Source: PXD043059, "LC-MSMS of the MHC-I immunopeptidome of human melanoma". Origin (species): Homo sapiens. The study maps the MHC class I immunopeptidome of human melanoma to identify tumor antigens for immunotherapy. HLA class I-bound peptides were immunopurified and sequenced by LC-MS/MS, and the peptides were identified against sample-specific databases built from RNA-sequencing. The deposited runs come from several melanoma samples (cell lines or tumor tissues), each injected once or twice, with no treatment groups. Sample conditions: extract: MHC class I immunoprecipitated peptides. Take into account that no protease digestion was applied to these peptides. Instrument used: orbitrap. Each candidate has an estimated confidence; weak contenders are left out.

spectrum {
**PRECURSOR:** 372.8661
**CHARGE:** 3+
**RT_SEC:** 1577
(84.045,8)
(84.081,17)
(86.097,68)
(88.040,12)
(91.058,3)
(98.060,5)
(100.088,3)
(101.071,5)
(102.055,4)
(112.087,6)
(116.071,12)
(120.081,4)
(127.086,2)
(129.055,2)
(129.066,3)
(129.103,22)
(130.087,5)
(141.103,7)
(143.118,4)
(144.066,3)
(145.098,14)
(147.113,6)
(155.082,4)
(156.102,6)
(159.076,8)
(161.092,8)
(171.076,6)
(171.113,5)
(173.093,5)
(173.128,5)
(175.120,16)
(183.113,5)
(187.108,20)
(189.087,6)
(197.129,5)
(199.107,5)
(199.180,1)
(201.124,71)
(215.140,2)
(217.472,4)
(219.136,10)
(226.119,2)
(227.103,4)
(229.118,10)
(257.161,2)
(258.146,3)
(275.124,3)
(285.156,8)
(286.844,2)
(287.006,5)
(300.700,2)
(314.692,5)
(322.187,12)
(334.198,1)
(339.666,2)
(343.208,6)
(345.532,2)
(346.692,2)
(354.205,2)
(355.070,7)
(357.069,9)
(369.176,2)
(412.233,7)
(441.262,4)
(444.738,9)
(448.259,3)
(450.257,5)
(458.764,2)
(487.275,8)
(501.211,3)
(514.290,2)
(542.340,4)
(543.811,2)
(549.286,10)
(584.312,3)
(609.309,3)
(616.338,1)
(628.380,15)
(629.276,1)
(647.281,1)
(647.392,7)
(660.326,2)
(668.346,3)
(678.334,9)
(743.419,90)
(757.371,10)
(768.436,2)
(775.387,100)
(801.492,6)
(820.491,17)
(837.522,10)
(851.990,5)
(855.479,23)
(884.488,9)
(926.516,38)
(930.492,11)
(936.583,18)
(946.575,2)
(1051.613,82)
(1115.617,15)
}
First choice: DIIPEHHQK (confident)
Molecular formula: C49H77N15O15
Calculated mass: 1115.5724 Da
Precursor error: +3.7 ppm
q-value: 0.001
Protein: Exocyst complex component 7 (EXOC7, Q9UPT5)
Observed mass: 1115.576 Da
Fragment ions:
m/z 147.113: y(1)
m/z 412.233: y(3)
m/z 549.286: y(4)
m/z 678.334: y(5)
m/z 339.666: y(5)++
m/z 775.387: y(6)
m/z 444.738: y(7)++
m/z 229.118: b(2)
m/z 129.103: y(1)-H2O
m/z 130.087: y(1)-NH3
m/z 257.161: y(2)-H2O
m/z 258.146: y(2)-NH3
m/z 660.326: y(5)-H2O
m/z 757.371: y(6)-H2O
m/z 88.040: a(1)
m/z 201.124: a(2)
m/z 629.276: PEHHQ internal
m/z 84.045: immonium E-H2O
m/z 84.081: immonium K-NH3
m/z 86.097: immonium L/I
m/z 101.071: immonium Q
m/z 102.055: immonium E